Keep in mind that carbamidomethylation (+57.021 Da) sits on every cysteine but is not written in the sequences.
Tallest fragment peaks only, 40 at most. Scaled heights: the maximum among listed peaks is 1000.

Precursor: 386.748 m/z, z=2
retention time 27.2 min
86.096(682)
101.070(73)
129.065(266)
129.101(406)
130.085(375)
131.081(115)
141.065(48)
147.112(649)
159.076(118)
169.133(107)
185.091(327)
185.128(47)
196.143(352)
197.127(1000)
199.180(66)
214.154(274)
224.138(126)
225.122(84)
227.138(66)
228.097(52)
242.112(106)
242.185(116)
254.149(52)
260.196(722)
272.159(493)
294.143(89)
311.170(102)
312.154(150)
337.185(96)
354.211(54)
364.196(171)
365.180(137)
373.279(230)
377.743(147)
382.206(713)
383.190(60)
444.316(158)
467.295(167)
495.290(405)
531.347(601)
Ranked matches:
1) QLSALIK | 65%
2) QISAILK | 30%
The sequence fits with Ile and with Leu.
Fragment ions, assuming the first: 147.112 = y1 | 260.196 = y2 | 373.279 = y3 | 444.316 = y4 | 531.347 = y5 | 129.101 = y1-H2O | 130.085 = y1-NH3 | 242.185 = y2-H2O | 224.138 = b2-H2O | 225.122 = b2-NH3 | 311.170 = b3-H2O | 312.154 = b3-NH3 | 382.206 = b4-H2O | 383.190 = b4-NH3 | 495.290 = b5-H2O | 101.070 = a1 | 214.154 = a2 | 377.743 = p-H2O++ | 131.081 = int SA-CO | 141.065 = int SA-H2O | 159.076 = int SA | 185.128 = int AL | 254.149 = int LSA-H2O | 272.159 = int LSA | 86.096 = imm(L/I)

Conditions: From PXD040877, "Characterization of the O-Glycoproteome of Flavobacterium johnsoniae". The sample material stems from Flavobacterium johnsoniae UW101. Sample details: strain: UW101; material: soluble fraction; extract: SDS-PAGE gel bands, trypsin digest. Proteins were proteolysed with trypsin. The mass spectrometer used for acquisition was Orbitrap Fusion Lumos.